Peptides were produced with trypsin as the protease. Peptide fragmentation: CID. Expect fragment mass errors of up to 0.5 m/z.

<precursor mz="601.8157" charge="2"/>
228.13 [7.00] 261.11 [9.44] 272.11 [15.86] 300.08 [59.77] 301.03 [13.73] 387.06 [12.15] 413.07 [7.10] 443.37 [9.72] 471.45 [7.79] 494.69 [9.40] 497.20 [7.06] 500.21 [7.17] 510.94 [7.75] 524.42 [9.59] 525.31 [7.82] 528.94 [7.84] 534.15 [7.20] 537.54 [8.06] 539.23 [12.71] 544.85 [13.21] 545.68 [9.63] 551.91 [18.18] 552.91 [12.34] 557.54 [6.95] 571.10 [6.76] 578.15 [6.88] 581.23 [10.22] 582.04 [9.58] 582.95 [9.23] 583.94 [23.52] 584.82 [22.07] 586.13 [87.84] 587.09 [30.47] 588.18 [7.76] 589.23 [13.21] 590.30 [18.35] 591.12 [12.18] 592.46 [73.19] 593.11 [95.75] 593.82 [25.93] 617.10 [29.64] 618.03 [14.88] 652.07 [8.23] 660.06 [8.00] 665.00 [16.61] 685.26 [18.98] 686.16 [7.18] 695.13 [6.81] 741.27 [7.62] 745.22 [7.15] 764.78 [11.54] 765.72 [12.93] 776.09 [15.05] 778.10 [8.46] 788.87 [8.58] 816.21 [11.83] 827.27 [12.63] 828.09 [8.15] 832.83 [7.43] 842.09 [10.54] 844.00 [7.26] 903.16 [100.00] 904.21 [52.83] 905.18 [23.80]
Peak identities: y8 = 903.16 | p-H2O(2+) = 593.11 | y5 = 586.13 | b2 = 300.08 | y8+i = 904.21 | y5+i = 587.09 | b5 = 617.10 | y6 = 685.26 | a2 = 272.11 | b5+i = 618.03 | b3 = 387.06 | y7 = 816.21 | b7 = 842.09 | b4-H2O = 500.21 | y2-H2O = 228.13
Assignment: IWSMVPQDVK
Chance of being right: 99%
Not ruled out: none
PTMs: none
Molecular formula: C55H87N13O15S
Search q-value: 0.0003
Observed mass: 1201.617 Da
Residues the ladder does not order: I1-W2, P6-Q7, D8-K10